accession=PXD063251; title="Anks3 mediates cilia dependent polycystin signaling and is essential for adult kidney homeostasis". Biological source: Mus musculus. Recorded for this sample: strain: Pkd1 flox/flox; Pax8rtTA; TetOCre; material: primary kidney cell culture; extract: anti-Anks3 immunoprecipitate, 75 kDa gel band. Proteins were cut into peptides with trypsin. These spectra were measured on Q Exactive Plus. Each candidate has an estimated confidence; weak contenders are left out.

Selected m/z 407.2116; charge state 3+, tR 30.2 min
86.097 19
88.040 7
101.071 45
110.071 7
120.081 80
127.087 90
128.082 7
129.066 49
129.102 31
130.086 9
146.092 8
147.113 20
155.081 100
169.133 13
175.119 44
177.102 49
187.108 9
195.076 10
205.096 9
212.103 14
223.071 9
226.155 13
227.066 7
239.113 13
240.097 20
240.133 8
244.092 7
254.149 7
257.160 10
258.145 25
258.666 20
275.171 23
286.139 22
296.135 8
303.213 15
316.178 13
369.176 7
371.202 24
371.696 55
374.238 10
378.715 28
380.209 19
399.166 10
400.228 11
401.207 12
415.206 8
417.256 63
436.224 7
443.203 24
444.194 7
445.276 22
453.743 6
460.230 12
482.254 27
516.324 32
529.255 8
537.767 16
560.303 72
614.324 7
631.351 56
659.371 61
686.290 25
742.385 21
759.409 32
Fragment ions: {"y1 +R": 175.119, "y2 +K": 303.213, "y3 +N": 417.256, "y4 +V": 516.324, "y4^2": 258.666, "y5 +D": 631.351, "y5^2": 316.178, "y6 +Q": 759.409, "y6^2": 380.209, "y7^2 +F": 453.743, "y8^2 +G": 482.254, "y3-17": 400.228, "y5-17": 614.324, "y6-17": 742.385, "y6-18^2": 371.202, "y6-17^2": 371.696, "y9-17^2": 537.767, "b2-18": 239.113, "b2-17": 240.097, "b3-18": 296.135, "b4-18": 443.203, "b6-18": 686.290, "a1": 101.071, "precursor-18^3": 401.207, "int. GF-28": 177.102, "int. GF": 205.096, "int. QD": 244.092, "imm. D": 88.040, "imm. F": 120.081}
Hits: {"QQGFQDVNKR": "99%"}
Molecular formula: C51H82N18O17 | Calculated monoisotopic mass: 1218.6105 Da | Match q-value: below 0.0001 | Source protein: Sciellin (Scel, Q9EQG3) | Location: 26-35 | Species: Mus musculus | Precursor neutral mass: 1218.613 Da
Probably mixed in: GPVDAVQK/2 at m/z 407.23, with y1 147.113, b2 155.081, b3 254.149, y2 275.171, b4 369.176, y3 374.238, y4 445.276, y5 560.303, y6 659.371